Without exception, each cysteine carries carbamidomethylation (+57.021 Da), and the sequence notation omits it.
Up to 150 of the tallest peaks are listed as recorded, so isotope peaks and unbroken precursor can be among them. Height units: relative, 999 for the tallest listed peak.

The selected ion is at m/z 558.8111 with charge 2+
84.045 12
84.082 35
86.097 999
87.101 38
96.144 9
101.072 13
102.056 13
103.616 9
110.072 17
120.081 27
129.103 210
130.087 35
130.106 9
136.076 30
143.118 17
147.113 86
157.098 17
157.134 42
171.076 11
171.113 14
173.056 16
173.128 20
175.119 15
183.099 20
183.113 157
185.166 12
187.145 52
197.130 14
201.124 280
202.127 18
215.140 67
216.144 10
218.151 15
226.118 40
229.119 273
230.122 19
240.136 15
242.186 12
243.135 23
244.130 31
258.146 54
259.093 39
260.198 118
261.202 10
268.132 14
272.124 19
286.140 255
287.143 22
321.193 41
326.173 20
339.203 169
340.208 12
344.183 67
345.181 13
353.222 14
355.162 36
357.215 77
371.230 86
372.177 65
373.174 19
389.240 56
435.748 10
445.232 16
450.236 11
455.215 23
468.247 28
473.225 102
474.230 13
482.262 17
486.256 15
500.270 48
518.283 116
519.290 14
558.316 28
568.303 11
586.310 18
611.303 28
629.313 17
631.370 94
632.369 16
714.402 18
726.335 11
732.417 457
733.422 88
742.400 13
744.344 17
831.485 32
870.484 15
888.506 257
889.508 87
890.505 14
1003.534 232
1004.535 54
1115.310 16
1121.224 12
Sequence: LDGVTLEELK - 0.99
Formula: C49H85N11O18; Calculated monoisotopic mass: 1115.6074 Da; Error: +0.2 ppm; Measured neutral mass: 1115.608 Da; Residues whose order the peaks leave open: none
Peak annotations: 84.045 = E-H2O immonium | 84.082 = K-NH3 immonium | 86.097 = L/I immonium | 87.101 = L/I immonium iso1 | 102.056 = E immonium | 129.103 = y1-H2O | 130.087 = y1-NH3 | 130.106 = y1-H2O iso1 | 147.113 = y1 | 157.098 = internal-GV | 173.056 = internal-DG | 187.145 = internal-TL-CO | 197.130 = internal-TL-H2O | 201.124 = a2 | 202.127 = a2 iso1 | 215.140 = internal-TL | 216.144 = internal-TL iso1 | 229.119 = b2 | 230.122 = b2 iso1 | 242.186 = y2-H2O | 243.135 = internal-LE | 258.146 = a3 | 259.093 = internal-EE | 260.198 = y2 | 261.202 = y2 iso1 | 268.132 = b3-H2O | 272.124 = internal-DGV | 286.140 = b3 | 287.143 = b3 iso1 | 326.173 = internal-TLE-H2O | 344.183 = internal-TLE | 371.230 = y3-H2O | 372.177 = internal-LEE | 373.174 = internal-DGVT | 389.240 = y3 | 435.748 = y8-H2O++ | 468.247 = b5-H2O | 473.225 = internal-TLEE | 474.230 = internal-TLEE iso1 | 486.256 = b5 | 500.270 = y4-H2O | 518.283 = y4 | 519.290 = y4 iso1 | 631.370 = y5 | 632.369 = y5 iso1 | 714.402 = y6-H2O | 732.417 = y6 | 733.422 = y6 iso1 | 831.485 = y7 | 888.506 = y8 | 889.508 = y8 iso1 | 890.505 = y8 iso2 | 1003.534 = y9 | 1004.535 = y9 iso1

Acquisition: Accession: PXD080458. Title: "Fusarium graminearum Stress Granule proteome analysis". Sample origin: Fusarium graminearum. Sample details: extract: stress granule-enriched fraction. For digestion, trypsin was used. What were the spectra measured on? Q Exactive.